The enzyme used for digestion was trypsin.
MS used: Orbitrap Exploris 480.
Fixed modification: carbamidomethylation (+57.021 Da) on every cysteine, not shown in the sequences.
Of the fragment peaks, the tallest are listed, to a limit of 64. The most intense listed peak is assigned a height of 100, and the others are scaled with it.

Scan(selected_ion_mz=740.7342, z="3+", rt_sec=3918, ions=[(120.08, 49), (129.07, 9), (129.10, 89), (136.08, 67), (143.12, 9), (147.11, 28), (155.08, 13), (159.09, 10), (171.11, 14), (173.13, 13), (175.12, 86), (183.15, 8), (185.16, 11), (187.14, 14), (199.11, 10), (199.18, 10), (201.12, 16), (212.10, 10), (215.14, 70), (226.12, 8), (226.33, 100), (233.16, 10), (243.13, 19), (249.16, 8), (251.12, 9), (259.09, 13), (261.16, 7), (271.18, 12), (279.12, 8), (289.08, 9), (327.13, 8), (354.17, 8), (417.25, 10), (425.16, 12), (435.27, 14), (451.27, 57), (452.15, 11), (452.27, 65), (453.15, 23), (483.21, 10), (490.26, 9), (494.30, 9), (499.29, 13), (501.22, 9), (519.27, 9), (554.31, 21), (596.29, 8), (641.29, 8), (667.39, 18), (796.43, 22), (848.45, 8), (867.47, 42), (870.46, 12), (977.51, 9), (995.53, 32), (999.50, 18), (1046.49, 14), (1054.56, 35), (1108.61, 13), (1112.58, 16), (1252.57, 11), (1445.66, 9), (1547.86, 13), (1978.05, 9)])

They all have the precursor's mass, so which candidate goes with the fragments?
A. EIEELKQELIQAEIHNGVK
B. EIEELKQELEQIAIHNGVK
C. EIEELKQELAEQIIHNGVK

Answer: A

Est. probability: 0.99
Peak identities:
m/z 129.10: y1-18
m/z 147.11: y1
m/z 215.14: a2
m/z 243.13: b2
m/z 354.17: b3-18
m/z 417.25: y4
m/z 483.21: b4-18
m/z 499.29: int(ELKQ)
m/z 501.22: b4
m/z 554.31: y5
m/z 596.29: b5-18
m/z 667.39: y6
m/z 796.43: y7
m/z 867.47: y8
m/z 870.46: b7
m/z 995.53: y9
m/z 999.50: b8
m/z 1108.61: y10
m/z 1112.58: b9
m/z 1978.05: y17